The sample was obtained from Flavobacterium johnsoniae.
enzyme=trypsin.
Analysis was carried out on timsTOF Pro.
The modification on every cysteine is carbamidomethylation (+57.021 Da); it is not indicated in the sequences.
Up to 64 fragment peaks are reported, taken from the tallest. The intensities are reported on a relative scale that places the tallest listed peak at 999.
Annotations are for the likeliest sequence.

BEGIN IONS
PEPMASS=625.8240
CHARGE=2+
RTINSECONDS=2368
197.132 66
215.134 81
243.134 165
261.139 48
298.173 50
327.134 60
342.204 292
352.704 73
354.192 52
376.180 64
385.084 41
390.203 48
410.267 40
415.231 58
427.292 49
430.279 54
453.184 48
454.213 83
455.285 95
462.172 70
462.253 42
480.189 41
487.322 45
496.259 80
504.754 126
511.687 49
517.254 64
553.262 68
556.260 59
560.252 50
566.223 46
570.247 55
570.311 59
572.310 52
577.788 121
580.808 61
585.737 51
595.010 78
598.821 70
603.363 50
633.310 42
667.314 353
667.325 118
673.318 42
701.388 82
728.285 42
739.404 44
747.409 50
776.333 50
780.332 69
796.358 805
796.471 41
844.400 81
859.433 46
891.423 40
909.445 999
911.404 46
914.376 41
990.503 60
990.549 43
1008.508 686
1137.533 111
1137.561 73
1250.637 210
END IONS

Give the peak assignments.
* 243.134 = b2
* 342.204 = b3
* 390.203 = y3
* 427.292 = a4
* 455.285 = b4
* 504.754 = y8^2
* 553.262 = y4
* 667.314 = y5
* 796.358 = y6
* 844.400 = b7-NH3
* 891.423 = y7-H2O
* 909.445 = y7
* 990.503 = y8-H2O
* 1008.508 = y8
* 1137.561 = y9
* 1250.637 = p

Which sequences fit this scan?
IEVLENYQSR
Reliability: high, 99%

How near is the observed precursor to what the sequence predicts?
Against the calculated m/z of 625.8224, the error is +2.5 ppm.